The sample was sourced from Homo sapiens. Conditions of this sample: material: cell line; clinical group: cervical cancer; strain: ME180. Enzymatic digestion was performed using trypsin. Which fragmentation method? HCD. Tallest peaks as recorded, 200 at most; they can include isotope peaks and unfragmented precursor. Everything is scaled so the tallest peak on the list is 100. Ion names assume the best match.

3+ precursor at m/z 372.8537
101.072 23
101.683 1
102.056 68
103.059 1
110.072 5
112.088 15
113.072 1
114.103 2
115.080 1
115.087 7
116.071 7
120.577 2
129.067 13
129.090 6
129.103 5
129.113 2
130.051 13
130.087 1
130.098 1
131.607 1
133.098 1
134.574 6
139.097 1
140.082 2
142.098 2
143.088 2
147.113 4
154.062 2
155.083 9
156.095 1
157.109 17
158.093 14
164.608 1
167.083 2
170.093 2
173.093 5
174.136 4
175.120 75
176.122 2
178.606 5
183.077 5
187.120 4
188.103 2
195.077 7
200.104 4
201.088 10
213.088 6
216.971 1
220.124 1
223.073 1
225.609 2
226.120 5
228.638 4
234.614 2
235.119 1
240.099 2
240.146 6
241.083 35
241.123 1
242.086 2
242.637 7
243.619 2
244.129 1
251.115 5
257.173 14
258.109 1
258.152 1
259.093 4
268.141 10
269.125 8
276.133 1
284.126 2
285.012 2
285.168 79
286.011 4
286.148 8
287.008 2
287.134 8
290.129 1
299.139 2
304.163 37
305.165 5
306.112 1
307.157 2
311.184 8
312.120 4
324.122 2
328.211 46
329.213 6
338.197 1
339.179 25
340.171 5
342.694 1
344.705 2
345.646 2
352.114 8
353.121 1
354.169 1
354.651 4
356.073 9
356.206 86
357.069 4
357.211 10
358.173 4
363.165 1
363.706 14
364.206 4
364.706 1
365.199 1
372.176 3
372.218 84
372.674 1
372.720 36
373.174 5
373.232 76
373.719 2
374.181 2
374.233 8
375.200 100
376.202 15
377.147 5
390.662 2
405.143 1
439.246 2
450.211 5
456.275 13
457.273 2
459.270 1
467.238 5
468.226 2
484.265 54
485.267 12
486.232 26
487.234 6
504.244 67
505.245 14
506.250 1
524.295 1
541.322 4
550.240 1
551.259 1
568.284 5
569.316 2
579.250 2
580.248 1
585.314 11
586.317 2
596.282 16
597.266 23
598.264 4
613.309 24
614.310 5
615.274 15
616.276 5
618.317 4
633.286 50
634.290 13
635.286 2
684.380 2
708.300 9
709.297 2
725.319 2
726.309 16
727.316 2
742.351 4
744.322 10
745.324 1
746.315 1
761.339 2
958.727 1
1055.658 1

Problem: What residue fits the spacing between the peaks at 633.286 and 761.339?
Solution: A difference of 128.053 is observed; it matches glutamine (Q), residue mass 128.059.

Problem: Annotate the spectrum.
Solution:
mz,ion
175.12,y1 +R
304.16,y2 +E
375.20,y3 +A
188.10,y3 2+
504.24,y4 +E
633.29,y5 +E
761.34,y6 +Q
285.17,b2 +RQ
143.09,b2 2+
356.21,b3 +A
178.61,b3 2+
484.27,b4 +Q
242.64,b4 2+
613.31,b5 +E
307.16,b5 2+
742.35,b6 +E
157.11,y1-H2O
158.09,y1-NH3
287.13,y2-NH3
358.17,y3-NH3
486.23,y4-H2O
243.62,y4-H2O 2+
615.27,y5-H2O
744.32,y6-NH3
268.14,b2-NH3
134.57,b2-NH3 2+
338.20,b3-H2O
339.18,b3-NH3
170.09,b3-NH3 2+
467.24,b4-NH3
596.28,b5-NH3
725.32,b6-NH3
363.17,b6-NH3 2+
129.11,a1
257.17,a2
328.21,a3
585.31,a5
173.09,int EA-CO
183.08,int EA-H2O
200.10,int QA
201.09,int EA
240.10,int QE-H2O
241.08,int EE-H2O
258.11,int QE
259.09,int EE
101.07,imm Q
102.06,imm E
112.09,imm R-NH3
103.06,imm E isotope
176.12,y1 isotope
242.09,int EE-H2O isotope
305.17,y2 isotope
329.21,a3 isotope
357.21,b3 isotope
376.20,y3 isotope
485.27,b4 isotope
487.23,y4-H2O isotope
505.25,y4 isotope
506.25,y4 2nd isotope
586.32,a5 isotope
614.31,b5 isotope
616.28,y5-H2O isotope
634.29,y5 isotope
745.32,y6-NH3 isotope

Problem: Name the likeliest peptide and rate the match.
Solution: RQAQEEAER, probability 0.99